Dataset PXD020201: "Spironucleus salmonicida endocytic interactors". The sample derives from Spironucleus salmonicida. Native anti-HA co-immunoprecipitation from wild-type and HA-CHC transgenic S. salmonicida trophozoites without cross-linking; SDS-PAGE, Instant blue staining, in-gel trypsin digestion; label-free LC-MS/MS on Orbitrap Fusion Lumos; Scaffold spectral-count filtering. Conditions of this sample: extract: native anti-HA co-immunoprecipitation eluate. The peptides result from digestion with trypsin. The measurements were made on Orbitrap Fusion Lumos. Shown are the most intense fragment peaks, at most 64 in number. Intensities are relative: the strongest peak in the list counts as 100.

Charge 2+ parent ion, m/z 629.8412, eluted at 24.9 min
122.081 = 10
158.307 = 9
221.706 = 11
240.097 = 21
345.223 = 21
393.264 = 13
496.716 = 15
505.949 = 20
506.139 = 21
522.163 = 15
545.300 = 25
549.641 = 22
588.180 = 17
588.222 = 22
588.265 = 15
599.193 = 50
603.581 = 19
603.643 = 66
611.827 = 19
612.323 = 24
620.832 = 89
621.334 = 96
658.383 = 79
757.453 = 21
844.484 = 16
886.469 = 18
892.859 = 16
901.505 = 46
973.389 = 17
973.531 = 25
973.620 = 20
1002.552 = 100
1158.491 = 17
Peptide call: QQTGSVLAEIGR [99%]
Formula: C52H91N17O19 | Mass error: +0.1 ppm | Protein: Flagellar associated protein (SS50377_11648, V6LVE9) | Protein's organism: Spironucleus salmonicida | Order not shown by the fragments: A8-E9, I10-R12
Matched peaks: 240.10 = b2-NH3+, 345.22 = y3+, 545.30 = y5+, 620.83 = prec-H2O++, 621.33 = prec-H2O++ 13C, 658.38 = y6+, 757.45 = y7+, 844.48 = y8+, 901.51 = y9+, 1002.55 = y10+